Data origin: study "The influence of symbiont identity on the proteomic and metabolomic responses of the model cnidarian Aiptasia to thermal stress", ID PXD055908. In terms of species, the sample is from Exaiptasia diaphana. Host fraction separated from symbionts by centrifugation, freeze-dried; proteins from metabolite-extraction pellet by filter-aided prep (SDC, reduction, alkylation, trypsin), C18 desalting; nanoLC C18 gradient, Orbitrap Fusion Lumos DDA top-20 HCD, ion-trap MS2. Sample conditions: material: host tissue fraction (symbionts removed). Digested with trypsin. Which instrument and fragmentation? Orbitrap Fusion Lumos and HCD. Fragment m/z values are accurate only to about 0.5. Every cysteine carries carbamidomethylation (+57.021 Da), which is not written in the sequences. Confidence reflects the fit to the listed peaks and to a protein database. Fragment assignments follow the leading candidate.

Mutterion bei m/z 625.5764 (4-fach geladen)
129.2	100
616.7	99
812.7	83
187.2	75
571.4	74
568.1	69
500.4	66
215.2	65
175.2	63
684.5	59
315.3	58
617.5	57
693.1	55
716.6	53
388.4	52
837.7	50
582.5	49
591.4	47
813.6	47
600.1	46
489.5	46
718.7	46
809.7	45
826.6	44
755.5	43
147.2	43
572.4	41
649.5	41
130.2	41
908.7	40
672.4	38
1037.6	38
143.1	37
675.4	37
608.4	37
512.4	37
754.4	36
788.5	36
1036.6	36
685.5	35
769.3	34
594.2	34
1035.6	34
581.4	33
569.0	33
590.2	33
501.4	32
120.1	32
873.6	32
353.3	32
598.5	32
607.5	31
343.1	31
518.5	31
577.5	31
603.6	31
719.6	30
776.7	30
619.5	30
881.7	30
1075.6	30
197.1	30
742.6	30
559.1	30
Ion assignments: 147.2 -> y1 +K, 315.3 -> y3 +PA, 571.4 -> y6 +AGK, 755.5 -> y8 +AI, 826.6 -> y9 +A, 649.5 -> y14(2+), 693.1 -> y15(2+) +S, 742.6 -> y16(2+) +V, 716.6 -> b14(2+), 837.7 -> b16(2+) +LE, 129.2 -> y1-18 or b2(2+), 500.4 -> y5 or b4, 684.5 -> y7 or b6, 908.7 -> y19(2+) or b18(2+)
Sequence: KKNEPSACTVSGDGLEAAIAGKPAK
Est. probability: 99%
Protein match: Uncharacterized protein (A0A913X5C9)
Position in protein: 19-43